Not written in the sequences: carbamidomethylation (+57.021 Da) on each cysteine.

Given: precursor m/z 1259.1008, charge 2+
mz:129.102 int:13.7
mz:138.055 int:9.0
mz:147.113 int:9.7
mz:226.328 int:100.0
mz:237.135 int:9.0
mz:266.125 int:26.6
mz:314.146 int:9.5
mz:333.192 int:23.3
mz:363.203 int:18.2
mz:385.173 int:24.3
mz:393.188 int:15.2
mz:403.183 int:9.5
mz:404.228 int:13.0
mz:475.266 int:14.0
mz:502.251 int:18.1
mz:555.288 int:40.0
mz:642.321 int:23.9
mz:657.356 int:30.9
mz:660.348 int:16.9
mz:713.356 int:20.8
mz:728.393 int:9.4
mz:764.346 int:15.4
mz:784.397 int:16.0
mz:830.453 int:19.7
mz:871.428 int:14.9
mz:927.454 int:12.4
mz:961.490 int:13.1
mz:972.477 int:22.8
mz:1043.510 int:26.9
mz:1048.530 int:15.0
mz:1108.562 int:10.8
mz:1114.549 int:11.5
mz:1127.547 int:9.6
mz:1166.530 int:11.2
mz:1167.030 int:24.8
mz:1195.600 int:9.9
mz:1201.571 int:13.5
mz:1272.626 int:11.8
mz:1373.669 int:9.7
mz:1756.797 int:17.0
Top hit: HQHVFDETTLNSFMGLGQAAWK
Estimated probability: 99%
Modified residues: none | Molecular formula: C113H165N31O33S | Calculated monoisotopic mass: 2516.1907 Da | Explained intensity: 32% | Bond coverage: 13 of 21 | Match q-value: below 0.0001 | Taxon: Rattus norvegicus | Precursor neutral mass: 2516.187 Da | Order not fixed by the main ion series: H1-Q2, F5-D6, E7-N11, G15-L16, G17-Q18
Fragment matches:
| m/z | ion |
|---|---|
| 147.113 | y1 |
| 333.192 | y2 |
| 404.228 | y3 |
| 475.266 | y4 |
| 660.348 | y6 |
| 830.453 | y8 |
| 961.490 | y9 |
| 1108.562 | y10 |
| 1195.600 | y11 |
| 266.125 | b2 |
| 403.183 | b3 |
| 502.251 | b4 |
| 764.346 | b6 |
| 129.102 | y1-18 |
| 385.173 | b3-18 |

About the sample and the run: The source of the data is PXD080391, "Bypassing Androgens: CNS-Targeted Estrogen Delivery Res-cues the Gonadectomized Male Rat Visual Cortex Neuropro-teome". Derived from Rattus norvegicus. Experimental condition: strain: Brown Norway; material: visual cortex; treatment: orchiectomy. The digestion used trypsin. Run on Orbitrap Exploris 480.